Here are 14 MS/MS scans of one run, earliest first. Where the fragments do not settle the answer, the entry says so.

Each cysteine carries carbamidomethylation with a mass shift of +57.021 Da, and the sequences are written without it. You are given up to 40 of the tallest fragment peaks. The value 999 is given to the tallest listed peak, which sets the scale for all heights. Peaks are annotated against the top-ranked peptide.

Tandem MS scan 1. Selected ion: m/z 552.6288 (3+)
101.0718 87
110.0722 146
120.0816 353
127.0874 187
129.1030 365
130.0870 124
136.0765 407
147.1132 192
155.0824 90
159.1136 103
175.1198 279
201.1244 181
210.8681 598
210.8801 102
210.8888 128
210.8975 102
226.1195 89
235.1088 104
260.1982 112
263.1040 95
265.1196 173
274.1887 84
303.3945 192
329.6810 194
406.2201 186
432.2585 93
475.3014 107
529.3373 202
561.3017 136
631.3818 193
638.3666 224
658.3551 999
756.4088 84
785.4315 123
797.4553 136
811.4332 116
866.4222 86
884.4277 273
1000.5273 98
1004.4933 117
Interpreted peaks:
175.1198  y1
432.2585  y3
561.3017  y4
658.3551  y5
329.6810  y5++
155.0824  b2
884.4277  b9
866.4222  b9-H2O
127.0874  a2
110.0722  immonium H
136.0765  immonium Y
Top hit: GPSLGHTAYIPEKER isolated at M+1
ID confidence: 0.90
Alternatives: none in contention
Formula: C73H115N21O23; Matched intensity: 38%; Bonds covered: 6 of 14; Protein's organism: Drosophila melanogaster

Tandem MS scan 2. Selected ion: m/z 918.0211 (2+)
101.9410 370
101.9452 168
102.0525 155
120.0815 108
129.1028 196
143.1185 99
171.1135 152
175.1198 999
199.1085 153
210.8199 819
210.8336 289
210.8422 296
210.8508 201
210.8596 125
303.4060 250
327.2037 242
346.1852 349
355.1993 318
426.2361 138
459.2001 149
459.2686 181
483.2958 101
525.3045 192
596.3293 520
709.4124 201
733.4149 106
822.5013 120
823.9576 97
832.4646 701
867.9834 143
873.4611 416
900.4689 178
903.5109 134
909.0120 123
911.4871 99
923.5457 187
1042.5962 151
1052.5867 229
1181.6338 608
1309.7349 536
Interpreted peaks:
175.1198  y1
346.1852  y3
459.2686  y4
596.3293  y5
709.4124  y6
822.5013  y7
923.5457  y8
1052.5867  y9
1181.6338  y10
1309.7349  y11
733.4149  y13++
832.4646  y15++
867.9834  y16++
171.1135  b2
426.2361  b5
525.3045  b6
911.4871  b9
823.9576  y15-NH3++
143.1185  a2
909.0120  parent-NH3++
199.1085  PT internal
355.1993  PTGV internal
483.2958  PTGVK internal
Top hit: VAPTGVKEETLIHIGNR isolated at M+1
ID confidence: 0.99
Alternatives: none in contention
Formula: C80H136N24O25; Matched intensity: 60%; Bonds covered: 14 of 16; Protein's organism: Drosophila melanogaster

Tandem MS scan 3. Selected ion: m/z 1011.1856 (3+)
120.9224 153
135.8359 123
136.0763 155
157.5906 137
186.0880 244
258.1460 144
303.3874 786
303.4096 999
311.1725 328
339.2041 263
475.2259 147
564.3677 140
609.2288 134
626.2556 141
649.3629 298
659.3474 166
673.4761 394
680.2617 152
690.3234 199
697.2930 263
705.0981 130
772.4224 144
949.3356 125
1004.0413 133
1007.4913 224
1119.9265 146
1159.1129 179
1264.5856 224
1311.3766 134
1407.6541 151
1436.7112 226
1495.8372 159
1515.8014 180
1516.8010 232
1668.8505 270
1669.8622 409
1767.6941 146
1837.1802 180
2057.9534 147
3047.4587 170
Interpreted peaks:
475.2259  y5
659.3474  y7
772.4224  y8
1668.8505  y16
1004.0413  y19++
1159.1129  y22++
186.0880  b2
626.2556  b7-NH3
697.2930  b8-NH3
1669.8622  y16 M+1
Top hit: NANNTGAAPVNPLQPANEEEKVILAGGADR isolated at M+1
ID confidence: 0.55
Alternatives: none in contention

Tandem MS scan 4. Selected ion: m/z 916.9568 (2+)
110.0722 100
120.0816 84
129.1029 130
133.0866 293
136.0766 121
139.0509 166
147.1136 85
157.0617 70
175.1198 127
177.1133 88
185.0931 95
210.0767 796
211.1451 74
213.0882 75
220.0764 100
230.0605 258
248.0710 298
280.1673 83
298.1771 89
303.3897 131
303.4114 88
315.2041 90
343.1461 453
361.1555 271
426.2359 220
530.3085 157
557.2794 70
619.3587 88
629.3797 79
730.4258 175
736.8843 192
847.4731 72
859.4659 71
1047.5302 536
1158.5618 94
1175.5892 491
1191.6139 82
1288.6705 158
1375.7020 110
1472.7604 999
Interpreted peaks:
175.1198  y1
530.3085  y5
629.3797  y6
730.4258  y7
859.4659  y8
1047.5302  y10
1175.5892  y11
1288.6705  y12
1375.7020  y13
1472.7604  y14
736.8843  y14++
248.0710  b2
361.1555  b3
1158.5618  y11-NH3
230.0605  b2-H2O
343.1461  b3-H2O
220.0764  a2
185.0931  PS internal
211.1451  IP internal
280.1673  SIP-H2O internal
298.1771  SIP internal
426.2359  PSLQ internal
557.2794  PSLQM internal
Top hit: CSIPSLQMGETVANVAR
ID confidence: 0.99
Alternatives: none in contention
Formula: C75H129N23O26S2; Mass error: +3.8 ppm; Matched intensity: 67%; Bonds covered: 11 of 16; Termini: one end was not made by the enzyme

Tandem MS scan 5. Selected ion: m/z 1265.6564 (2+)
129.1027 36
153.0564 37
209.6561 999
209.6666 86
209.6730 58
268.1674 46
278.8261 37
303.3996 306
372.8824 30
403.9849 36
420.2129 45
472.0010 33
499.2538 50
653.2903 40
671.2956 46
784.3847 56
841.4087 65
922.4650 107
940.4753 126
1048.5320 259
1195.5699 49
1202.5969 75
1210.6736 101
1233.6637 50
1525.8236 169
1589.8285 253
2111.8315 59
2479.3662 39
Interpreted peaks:
420.2129  y4
1048.5320  y10
1195.5699  y11
1589.8285  y15
499.2538  b6
671.2956  b8
784.3847  b9
841.4087  b10
940.4753  b11
129.1027  y1-H2O
1525.8236  y15-CH4SO
653.2903  b8-H2O
922.4650  b11-H2O
Top hit: GAAEGLDGLGVPIIAM[Oxidation]PSTTNKGESK isolated at M+1
ID confidence: 0.90
Alternatives: none in contention
Formula: C107H181N29O39S; Matched intensity: 40%; Bonds covered: 8 of 25; Protein's organism: Drosophila melanogaster

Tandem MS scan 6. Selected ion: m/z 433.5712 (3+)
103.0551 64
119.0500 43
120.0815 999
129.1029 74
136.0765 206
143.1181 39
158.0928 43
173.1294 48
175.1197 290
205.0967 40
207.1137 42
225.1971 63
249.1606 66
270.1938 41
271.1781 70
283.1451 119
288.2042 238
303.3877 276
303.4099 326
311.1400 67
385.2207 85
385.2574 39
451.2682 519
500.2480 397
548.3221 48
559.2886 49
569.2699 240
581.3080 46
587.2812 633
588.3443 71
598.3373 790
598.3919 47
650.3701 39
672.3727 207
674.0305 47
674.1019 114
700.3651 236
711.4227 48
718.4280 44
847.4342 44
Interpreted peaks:
175.1197  y1
288.2042  y2
451.2682  y3
598.3373  y4
711.4227  y5
270.1938  b2
385.2207  b3
500.2480  b4
587.2812  b5
700.3651  b6
847.4342  b7
158.0928  y1-NH3
271.1781  y2-NH3
581.3080  y4-NH3
569.2699  b5-H2O
559.2886  a5
672.3727  a6
283.1451  FY-CO internal
311.1400  FY internal
120.0815  immonium F
136.0765  immonium Y
Top hit: RLDDSLFYLR isolated at M+1
ID confidence: 0.99
Alternatives: none in contention
Formula: C59H92N16O17; Matched intensity: 78%; Bonds covered: 8 of 9; Protein's organism: Drosophila melanogaster

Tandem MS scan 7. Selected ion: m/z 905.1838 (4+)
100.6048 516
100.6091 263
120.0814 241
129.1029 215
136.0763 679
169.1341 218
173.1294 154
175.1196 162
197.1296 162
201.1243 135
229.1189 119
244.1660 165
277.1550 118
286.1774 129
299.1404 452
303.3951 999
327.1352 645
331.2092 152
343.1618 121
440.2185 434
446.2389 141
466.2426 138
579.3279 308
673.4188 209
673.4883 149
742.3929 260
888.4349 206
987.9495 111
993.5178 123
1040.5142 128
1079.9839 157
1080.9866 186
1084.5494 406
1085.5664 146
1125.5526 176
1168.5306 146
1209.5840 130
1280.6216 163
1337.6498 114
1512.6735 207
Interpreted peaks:
175.1196  y1
331.2092  y3
446.2389  y4
1209.5840  y11
1280.6216  y12
466.2426  b4
579.3279  b5
742.3929  b6
1084.5494  b9
1168.5306  b21++
1080.9866  y20-NH3++
1512.6735  b28-H2O++
343.1618  IDN internal
440.2185  IDNP internal
120.0814  immonium F
136.0763  immonium Y
Top hit: THNLIYIDNPVGTGFSFTENDAGYATNEKDVGR isolated at M+2
ID confidence: 0.65
Alternatives: THNLIYIDNPVGTGFSFTEN[Deamidated]DAGYATNEKDVGR isolated at M+1 (0.20)
Protein's organism: Drosophila melanogaster

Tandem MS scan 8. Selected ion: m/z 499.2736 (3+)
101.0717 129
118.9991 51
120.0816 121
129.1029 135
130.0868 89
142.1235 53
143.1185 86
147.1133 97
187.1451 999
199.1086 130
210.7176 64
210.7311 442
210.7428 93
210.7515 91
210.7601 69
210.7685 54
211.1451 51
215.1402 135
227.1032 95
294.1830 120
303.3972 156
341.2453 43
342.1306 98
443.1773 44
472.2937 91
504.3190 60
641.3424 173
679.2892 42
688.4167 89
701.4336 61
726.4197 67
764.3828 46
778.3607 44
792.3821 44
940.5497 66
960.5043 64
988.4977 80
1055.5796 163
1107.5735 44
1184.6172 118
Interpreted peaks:
147.1133  y1
294.1830  y2
504.3190  y4
1055.5796  y9
1184.6172  y10
641.3424  y11++
215.1402  b2
679.2892  b6
792.3821  b7
129.1029  y1-H2O
130.0868  y1-NH3
187.1451  a2
764.3828  a7
199.1086  TP internal
211.1451  LP internal
227.1032  PE internal
120.0816  immonium F
Top hit: TLPEDTLVTPIFK plus a sodium ion in place of a proton (+21.982 Da), site not determined
ID confidence: 0.90
Alternatives: none in contention
Protein's organism: Drosophila melanogaster

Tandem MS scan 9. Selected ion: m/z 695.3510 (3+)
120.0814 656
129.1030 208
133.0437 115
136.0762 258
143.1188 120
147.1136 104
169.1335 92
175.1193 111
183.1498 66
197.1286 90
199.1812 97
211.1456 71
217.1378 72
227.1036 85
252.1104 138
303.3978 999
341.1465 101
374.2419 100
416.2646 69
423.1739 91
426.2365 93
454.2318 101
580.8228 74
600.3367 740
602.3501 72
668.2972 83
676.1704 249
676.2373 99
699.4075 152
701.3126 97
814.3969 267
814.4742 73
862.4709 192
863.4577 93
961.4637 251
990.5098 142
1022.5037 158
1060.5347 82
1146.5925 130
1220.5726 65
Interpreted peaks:
147.1136  y1
374.2419  y3
600.3367  y5
699.4075  y6
862.4709  y7
1022.5037  y8
701.3126  b6
814.3969  b7
961.4637  b8
1060.5347  b9
1220.5726  b10
129.1030  y1-H2O
454.2318  b4-NH3
169.1335  VP-CO internal
197.1286  VP internal
227.1036  PE internal
341.1465  PEN internal
423.1739  VCY internal
120.0814  immonium F
133.0437  immonium C(cam)
136.0762  immonium Y
Top hit: KENVDDIFVCYVPENLK isolated at M+2
ID confidence: 0.99
Alternatives: none in contention
Formula: C93H144N22O30S; Matched intensity: 58%; Bonds covered: 9 of 16; Protein's organism: Drosophila melanogaster

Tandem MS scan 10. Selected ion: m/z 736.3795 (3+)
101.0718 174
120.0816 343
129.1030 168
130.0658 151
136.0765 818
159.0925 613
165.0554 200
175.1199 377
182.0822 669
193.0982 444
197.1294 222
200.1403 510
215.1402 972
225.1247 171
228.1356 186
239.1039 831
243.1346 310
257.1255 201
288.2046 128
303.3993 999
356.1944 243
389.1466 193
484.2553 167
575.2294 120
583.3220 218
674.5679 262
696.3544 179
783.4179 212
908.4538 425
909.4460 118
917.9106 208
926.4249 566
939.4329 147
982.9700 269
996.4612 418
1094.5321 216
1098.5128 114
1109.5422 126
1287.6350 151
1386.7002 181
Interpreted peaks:
182.0822  y1
239.1039  y2
908.4538  y8
1094.5321  y9
228.1356  b2
356.1944  b3
484.2553  b4
583.3220  b5
696.3544  y12-H2O++
200.1403  a2
101.0718  immonium Q
136.0765  immonium Y
159.0925  immonium W
Top hit: NIQQVGGTLTTWGDRELVGY
ID confidence: 0.90
Alternatives: none in contention
Formula: C97H151N27O32; Mass error: +6.7 ppm; Matched intensity: 40%; Bonds covered: 8 of 19; Protein's organism: Drosophila melanogaster; Termini: one end was not made by the enzyme

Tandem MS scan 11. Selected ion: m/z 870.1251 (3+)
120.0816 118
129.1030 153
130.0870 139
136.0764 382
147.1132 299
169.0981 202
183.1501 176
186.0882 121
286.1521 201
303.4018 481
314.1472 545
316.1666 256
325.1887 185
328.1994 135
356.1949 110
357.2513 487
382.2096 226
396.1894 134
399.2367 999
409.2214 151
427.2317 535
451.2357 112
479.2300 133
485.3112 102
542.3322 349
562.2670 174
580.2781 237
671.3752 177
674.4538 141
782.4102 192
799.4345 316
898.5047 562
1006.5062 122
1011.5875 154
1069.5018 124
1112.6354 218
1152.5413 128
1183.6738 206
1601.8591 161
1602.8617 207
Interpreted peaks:
147.1132  y1
357.2513  y3
485.3112  y5
542.3322  y6
671.3752  y7
799.4345  y8
898.5047  y9
1011.5875  y10
1112.6354  y11
1183.6738  y12
1601.8591  y16
186.0882  b3
314.1472  b5
427.2317  b6
1006.5062  b11
129.1030  y1-H2O
130.0870  y1-NH3
782.4102  y8-NH3
409.2214  b6-H2O
286.1521  a5
399.2367  a6
169.0981  PA internal
316.1666  PAF internal
479.2300  PAFY internal
580.2781  PAFYT internal
120.0816  immonium F
136.0764  immonium Y
1602.8617  y16 M+1
Top hit: AGGAGIPAFYTPTGYATLVQEGGAPIK isolated at M+1
ID confidence: 0.99
Alternatives: none in contention
Formula: C120H183N29O36; Matched intensity: 78%; Bonds covered: 14 of 26

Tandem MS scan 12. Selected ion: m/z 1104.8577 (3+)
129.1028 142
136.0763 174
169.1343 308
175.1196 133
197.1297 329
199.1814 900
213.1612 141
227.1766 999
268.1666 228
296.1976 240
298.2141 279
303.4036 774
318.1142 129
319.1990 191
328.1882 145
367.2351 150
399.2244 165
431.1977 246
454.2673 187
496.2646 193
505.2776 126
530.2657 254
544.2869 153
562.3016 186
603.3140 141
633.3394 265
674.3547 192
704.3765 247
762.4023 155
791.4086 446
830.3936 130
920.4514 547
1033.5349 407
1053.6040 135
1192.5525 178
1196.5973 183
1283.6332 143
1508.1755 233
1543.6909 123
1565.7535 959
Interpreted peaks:
319.1990  y3
505.2776  y4
562.3016  y5
633.3394  y6
704.3765  y7
791.4086  y8
920.4514  y9
1033.5349  y10
1196.5973  y11
1283.6332  y12
227.1766  b2
298.2141  b3
129.1028  y1-H2O
544.2869  y5-H2O
199.1814  a2
169.1343  PV-CO internal
197.1297  PV internal
268.1666  APV internal
296.1976  PVV internal
367.2351  APVV internal
136.0763  immonium Y
Top hit: LIAPVVAYLCHESCEDNGSYIESAAGWATK isolated at M+1
ID confidence: 0.45
Alternatives: LIAPVVAYLCHESCEDN[Deamidated]GSYIESAAGWATK (0.40)
Protein's organism: Drosophila melanogaster

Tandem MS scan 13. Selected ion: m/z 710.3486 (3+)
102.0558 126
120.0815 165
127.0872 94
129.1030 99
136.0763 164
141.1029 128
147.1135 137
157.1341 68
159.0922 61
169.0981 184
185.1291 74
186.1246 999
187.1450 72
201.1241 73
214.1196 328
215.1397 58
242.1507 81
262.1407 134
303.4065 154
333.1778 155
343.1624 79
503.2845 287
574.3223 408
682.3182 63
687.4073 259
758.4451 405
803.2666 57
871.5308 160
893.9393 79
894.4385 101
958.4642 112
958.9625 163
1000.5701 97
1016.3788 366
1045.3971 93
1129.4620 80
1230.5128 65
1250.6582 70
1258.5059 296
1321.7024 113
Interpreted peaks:
147.1135  y1
262.1407  y2
333.1778  y3
503.2845  y5
574.3223  y6
687.4073  y7
758.4451  y8
871.5308  y9
1000.5701  y10
1250.6582  y12
1321.7024  y13
893.9393  y17++
958.4642  y18++
214.1196  b2
343.1624  b3
1016.3788  b9
1129.4620  b10
1258.5059  b11
129.1030  y1-H2O
186.1246  a2
1230.5128  a11
157.1341  IA-CO internal
185.1291  IA internal
242.1507  LAG internal
102.0558  immonium E
136.0763  immonium Y
894.4385  y17++ M+1
958.9625  y18++ M+1
Top hit: NVEGMNYADIEIALAGLADK + a sodium ion in place of a proton (+21.982 Da) (site open)
ID confidence: 0.90
Alternatives: none in contention
Protein's organism: Drosophila melanogaster

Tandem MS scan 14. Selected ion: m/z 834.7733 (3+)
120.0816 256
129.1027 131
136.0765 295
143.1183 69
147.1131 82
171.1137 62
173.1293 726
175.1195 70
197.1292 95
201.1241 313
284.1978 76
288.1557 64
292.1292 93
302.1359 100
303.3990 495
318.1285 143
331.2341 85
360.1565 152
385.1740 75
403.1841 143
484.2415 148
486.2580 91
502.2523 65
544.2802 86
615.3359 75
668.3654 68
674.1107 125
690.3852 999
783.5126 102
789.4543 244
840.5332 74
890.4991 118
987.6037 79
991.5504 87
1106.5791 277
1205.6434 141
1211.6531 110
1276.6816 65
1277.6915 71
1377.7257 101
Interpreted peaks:
147.1131  y1
331.2341  y3
690.3852  y6
789.4543  y7
890.4991  y8
991.5504  y9
1106.5791  y10
1205.6434  y11
1276.6816  y12
1377.7257  y13
201.1241  b2
288.1557  b3
403.1841  b4
502.2523  b5
615.3359  b6
129.1027  y1-H2O
385.1740  b4-H2O
484.2415  b5-H2O
668.3654  b7-H2O
173.1293  a2
143.1183  AV-CO internal
171.1137  AV internal
197.1292  VP internal
284.1978  VIA internal
292.1292  YQ internal
302.1359  VSD internal
318.1285  DTT internal
360.1565  PFD internal
544.2802  PFDAL internal
120.0816  immonium F
136.0765  immonium Y
1277.6915  y12 M+1
Top hit: TVSDVIAFYQTAVDTTVPFDALK isolated at M+1
ID confidence: 0.99
Alternatives: none in contention
Formula: C115H177N25O37; Matched intensity: 83%; Bonds covered: 15 of 22; Protein's organism: Drosophila melanogaster

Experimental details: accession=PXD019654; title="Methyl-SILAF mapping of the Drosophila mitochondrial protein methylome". The material is from Drosophila melanogaster. Digestion: trypsin. The technique used to fragment the peptides was HCD.